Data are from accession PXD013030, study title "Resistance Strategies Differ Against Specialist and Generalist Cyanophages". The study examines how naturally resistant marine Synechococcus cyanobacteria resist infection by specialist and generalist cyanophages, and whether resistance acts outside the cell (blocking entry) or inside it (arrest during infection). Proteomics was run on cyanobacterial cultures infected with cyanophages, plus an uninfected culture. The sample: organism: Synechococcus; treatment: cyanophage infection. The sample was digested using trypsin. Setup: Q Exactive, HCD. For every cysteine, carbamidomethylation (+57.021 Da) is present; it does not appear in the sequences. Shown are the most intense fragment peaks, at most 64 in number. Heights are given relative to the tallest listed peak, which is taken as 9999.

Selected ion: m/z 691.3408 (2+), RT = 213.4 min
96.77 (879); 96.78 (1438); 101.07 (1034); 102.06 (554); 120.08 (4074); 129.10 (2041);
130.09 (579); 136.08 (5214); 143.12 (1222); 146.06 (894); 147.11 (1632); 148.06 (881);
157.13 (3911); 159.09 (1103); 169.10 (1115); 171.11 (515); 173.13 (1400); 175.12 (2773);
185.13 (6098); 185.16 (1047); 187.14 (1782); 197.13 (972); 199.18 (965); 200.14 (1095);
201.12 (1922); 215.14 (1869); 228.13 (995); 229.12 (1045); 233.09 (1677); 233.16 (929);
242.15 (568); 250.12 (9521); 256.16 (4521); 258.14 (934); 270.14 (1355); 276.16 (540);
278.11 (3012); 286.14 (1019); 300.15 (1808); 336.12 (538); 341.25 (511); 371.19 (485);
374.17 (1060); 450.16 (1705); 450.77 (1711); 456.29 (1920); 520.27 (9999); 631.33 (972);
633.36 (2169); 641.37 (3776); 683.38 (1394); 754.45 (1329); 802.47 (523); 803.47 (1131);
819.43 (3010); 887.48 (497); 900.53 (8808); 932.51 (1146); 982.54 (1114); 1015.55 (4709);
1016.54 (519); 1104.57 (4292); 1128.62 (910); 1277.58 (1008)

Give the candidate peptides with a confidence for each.
NYGDIWLPFEK - very strong

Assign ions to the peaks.
520.27 -> y4, 250.12 -> a2, 136.08 -> Imm-Y, 1104.57 -> y9, 120.08 -> Imm-F, 278.11 -> b2, 819.43 -> y6, 633.36 -> y5, 129.10 -> y1-H2O, 450.16 -> b4, 147.11 -> y1, 932.51 -> y7, 159.09 -> Imm-W, 374.17 -> int(PFE), 286.14 -> int(GDI), 258.14 -> y2-H2O, 130.09 -> y1-NH3, 102.06 -> Imm-E, 276.16 -> y2, 336.12 -> int(YGD)

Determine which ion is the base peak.
At m/z 520.27 the ion is y4, which denotes the last 4 residues (PFEK), charge 1+.

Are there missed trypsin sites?
Zero missed sites.

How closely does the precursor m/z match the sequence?
That is an error of -3.1 ppm, since the calculated m/z is 691.3430.

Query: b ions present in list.
b2 and b4.